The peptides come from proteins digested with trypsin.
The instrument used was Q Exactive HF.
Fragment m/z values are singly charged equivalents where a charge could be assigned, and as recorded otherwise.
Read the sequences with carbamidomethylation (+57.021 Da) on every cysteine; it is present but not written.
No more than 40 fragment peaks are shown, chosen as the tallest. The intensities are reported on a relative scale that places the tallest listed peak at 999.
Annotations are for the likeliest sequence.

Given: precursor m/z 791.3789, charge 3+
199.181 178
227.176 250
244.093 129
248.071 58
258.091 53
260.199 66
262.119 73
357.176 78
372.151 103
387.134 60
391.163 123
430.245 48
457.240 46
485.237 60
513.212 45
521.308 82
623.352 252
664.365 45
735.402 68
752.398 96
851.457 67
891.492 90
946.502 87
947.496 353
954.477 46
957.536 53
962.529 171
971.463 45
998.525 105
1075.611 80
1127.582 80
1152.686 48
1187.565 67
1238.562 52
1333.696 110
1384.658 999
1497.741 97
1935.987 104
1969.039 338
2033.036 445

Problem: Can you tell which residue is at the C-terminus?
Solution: Lysine, i.e. K.

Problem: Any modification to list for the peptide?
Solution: Nope.

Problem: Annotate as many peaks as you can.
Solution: y11 (1384.658); y5 (623.352); internal FNE (391.163); y8 (998.525); b4 (372.151); y12 (1497.741); y6 (752.398); y9 (1127.582); internal QDI (357.176); y7 (851.457); y2 (260.199); b5 (485.237); internal PCE (387.134); a5 (457.240); b9-NH3 (971.463)

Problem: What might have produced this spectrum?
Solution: GAQDIFNELPCEFVEPHELK
Probability correct: 98%